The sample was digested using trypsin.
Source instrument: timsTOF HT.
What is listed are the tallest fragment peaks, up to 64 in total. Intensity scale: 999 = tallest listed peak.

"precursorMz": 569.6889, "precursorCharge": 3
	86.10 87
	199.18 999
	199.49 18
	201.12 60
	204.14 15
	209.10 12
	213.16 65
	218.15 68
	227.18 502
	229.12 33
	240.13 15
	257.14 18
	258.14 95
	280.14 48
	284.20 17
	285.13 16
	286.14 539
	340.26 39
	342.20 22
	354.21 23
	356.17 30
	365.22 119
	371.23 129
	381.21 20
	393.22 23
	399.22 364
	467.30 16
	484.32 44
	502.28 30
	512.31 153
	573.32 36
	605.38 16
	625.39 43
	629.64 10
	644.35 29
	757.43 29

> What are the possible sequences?
LLGDILIIVLAAHFAK - 99%

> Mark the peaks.
m/z 86.10: L/I immonium
m/z 199.18: a2
m/z 201.12: y2-NH3
m/z 209.10: int(AH)
m/z 213.16: int(IV)
m/z 218.15: y2
m/z 227.18: b2
m/z 229.12: int(DI)
m/z 257.14: int(HF-CO)
m/z 284.20: b3
m/z 285.13: int(HF)
m/z 286.14: int(LGD)
m/z 342.20: int(DIL)
m/z 356.17: int(AHF)
m/z 365.22: y3
m/z 371.23: a4
m/z 381.21: b4-H2O
m/z 399.22: b4
m/z 502.28: y4
m/z 512.31: b5
m/z 573.32: y5
m/z 625.39: b6
m/z 644.35: y6
m/z 757.43: y7

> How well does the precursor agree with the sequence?
Since the calculated m/z is 569.6904, the error works out to -2.7 ppm.

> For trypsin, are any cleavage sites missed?
None were missed.

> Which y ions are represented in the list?
y2, y3, y4, y5, y6 and y7.